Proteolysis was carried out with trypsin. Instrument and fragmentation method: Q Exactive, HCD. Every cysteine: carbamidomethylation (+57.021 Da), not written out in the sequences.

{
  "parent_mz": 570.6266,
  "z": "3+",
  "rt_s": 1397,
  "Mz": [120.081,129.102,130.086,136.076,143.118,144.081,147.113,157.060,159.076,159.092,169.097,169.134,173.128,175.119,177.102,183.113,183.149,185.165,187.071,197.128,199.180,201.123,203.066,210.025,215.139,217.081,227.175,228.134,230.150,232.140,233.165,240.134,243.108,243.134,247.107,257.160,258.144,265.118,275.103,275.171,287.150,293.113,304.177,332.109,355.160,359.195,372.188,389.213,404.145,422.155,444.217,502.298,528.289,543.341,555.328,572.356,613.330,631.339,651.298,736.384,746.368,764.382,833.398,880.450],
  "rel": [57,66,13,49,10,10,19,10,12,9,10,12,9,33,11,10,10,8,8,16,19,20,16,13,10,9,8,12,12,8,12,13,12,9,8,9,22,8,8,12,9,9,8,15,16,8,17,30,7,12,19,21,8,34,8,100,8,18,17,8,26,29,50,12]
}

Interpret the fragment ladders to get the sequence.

The precursor's neutral mass is 1708.858 Da, given m/z 570.6266 and charge 3+.

For the y series, read from the C-terminus and start from water plus a proton (19.018):
y1 147.113: +128.095 = K
y2 275.171: +128.058 = Q
y3 389.213: +114.042 = N
y4 502.298: +113.085 = L/I
y5 631.339: +129.041 = E
y6 746.368: +115.029 = D
y7 833.398: +87.030 = S
Interval from the last y ion to the full peptide (MH+): 876.47 = a gap, left open

Starting from a proton (1.007), the b series reads from the N-terminus:
b2 230.150: +229.143 = a gap that fits K + T (order open)
b3 359.195: +129.045 = E
b5 651.298: +292.103 = a gap that fits E + Y (order open)
b6 764.382: +113.084 = L/I

The complement of y 833.398 lies 113.09 from b 764.382: L/I

Reading, N- to C-terminus: {229.143}E{292.103}LLSDELNQK (unresolved stretches are given as masses). L is written for L/I.

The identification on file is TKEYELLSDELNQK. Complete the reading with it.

TK weighs 229.143, for the gap of 229.143.
YE weighs 292.106, for the gap of 292.103.
Its calculated mass is 1708.852 Da, and the precursor gives 1708.858.

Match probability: 99%
Labelled peaks: [(129.102, "y1-H2O"), (130.086, "y1-NH3"), (136.076, "imm(Y)"), (147.113, "y1"), (230.150, "b2"), (257.160, "y2-H2O"), (258.144, "y2-NH3"), (275.171, "y2"), (332.109, "int(SDE)"), (359.195, "b3"), (372.188, "y3-NH3"), (389.213, "y3"), (404.145, "int(EYE-H2O)"), (422.155, "int(EYE)"), (502.298, "y4"), (613.330, "y5-H2O"), (631.339, "y5"), (651.298, "b5"), (736.384, "a6"), (746.368, "y6"), (764.382, "b6"), (833.398, "y7")]